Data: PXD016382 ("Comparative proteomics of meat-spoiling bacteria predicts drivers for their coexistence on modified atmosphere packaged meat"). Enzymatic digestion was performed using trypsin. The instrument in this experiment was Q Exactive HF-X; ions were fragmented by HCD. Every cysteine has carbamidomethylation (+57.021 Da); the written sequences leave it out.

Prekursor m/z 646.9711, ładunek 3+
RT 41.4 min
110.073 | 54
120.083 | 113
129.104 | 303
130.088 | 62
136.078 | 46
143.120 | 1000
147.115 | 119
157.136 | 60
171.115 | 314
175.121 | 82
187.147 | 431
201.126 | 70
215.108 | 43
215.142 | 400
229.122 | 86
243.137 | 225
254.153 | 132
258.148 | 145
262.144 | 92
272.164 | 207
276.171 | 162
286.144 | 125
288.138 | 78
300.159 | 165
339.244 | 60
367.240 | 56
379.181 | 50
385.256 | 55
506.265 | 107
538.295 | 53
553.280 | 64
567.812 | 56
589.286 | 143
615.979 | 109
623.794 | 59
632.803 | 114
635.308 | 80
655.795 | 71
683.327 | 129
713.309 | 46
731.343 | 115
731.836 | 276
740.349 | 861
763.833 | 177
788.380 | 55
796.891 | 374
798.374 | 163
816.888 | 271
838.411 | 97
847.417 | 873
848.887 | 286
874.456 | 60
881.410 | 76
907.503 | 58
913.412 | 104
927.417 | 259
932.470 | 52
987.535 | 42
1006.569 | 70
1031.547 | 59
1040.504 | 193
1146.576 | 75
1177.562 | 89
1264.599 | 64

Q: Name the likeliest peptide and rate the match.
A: IEGITDLTDESDRDGM[Oxidation]R (confident, 99%)

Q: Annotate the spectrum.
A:
175.121  y1+
379.181  y3+
655.795  y11++
713.309  y12++
763.833  y13++
848.887  y15++
913.412  y16++
243.137  b2+
300.159  b3+
788.380  y7-CH4SO+
623.794  y11-CH4SO++
731.836  y13-CH4SO++
816.888  y15-CH4SO++
881.410  y16-CH4SO++
215.142  a2+
272.164  a3+

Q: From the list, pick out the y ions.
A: y1, y3, y11, y12, y13, y15 and y16.

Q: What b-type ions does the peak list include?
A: b2 and b3.

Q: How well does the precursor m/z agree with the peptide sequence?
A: Calculation gives m/z 646.9618, hence an error of +14.3 ppm.